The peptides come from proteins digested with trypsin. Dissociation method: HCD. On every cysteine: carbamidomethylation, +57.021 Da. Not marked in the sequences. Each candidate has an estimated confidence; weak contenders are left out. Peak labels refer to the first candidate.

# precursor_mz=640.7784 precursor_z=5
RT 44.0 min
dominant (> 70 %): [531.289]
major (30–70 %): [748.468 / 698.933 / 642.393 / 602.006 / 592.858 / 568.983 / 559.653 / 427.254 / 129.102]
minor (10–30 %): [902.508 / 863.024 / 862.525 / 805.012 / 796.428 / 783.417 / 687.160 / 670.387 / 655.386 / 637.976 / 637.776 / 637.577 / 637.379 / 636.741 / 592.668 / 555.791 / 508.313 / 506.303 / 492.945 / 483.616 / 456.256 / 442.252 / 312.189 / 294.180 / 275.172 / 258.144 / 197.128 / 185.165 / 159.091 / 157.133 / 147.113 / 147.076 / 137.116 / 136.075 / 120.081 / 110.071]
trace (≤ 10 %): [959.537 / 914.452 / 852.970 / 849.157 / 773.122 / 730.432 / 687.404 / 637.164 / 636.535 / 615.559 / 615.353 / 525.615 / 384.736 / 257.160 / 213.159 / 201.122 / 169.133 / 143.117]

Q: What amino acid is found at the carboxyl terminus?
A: It is lysine (K).

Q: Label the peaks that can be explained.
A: [(531.289, "b14^3"), (568.983, "b15^3"), (129.102, "y1-H2O"), (698.933, "y13^2"), (592.858, "y11^2"), (642.393, "y12^2"), (602.006, "b16^3"), (748.468, "y14^2"), (456.256, "b4"), (637.577, "prec-NH3^5 13C"), (637.379, "prec-NH3^5"), (492.945, "b13^3"), (637.776, "prec-NH3^5 13C2"), (863.024, "y16^2 13C"), (110.071, "immonium H"), (902.508, "b16^2"), (655.386, "b6"), (185.165, "internal IV-CO"), (442.252, "b8^2"), (862.525, "y16^2"), (670.387, "b12^2"), (805.012, "y15^2"), (258.144, "y2-NH3"), (157.133, "a2"), (275.172, "y2"), (147.113, "y1"), (506.303, "b9^2"), (637.976, "prec-NH3^5 13C3"), (796.428, "b14^2"), (730.432, "y20^3"), (852.970, "b15^2"), (213.159, "internal IV"), (773.122, "y21^3"), (384.736, "b7^2"), (257.160, "y2-H2O"), (849.157, "y23^3")]

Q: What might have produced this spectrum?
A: ALRDAKLDKSQIHDIVLVGGSTRIPKIQK
Confidence: secure

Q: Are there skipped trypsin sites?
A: Yes, 5: after R3, K6, K9, R23 and K26.